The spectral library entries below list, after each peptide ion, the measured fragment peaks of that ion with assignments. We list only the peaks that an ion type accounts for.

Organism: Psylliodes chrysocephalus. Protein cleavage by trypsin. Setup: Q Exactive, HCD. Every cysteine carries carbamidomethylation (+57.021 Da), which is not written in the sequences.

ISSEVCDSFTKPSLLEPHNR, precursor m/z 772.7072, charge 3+
175.119 : 109 = y1
183.113 : 140 = b2-H2O
523.274 : 636 = y4
652.312 : 147 = y5
763.411 : 154 = y13^2+
765.402 : 134 = y6
820.925 : 112 = y14^2+
900.940 : 228 = y15^2+
950.475 : 135 = y16^2+
1058.512 : 177 = y18^2+
1062.570 : 999 = y9
1102.029 : 478 = y19^2+
1158.576 : 199 = precursor^2+
1190.670 : 100 = y10
Confidence: 90%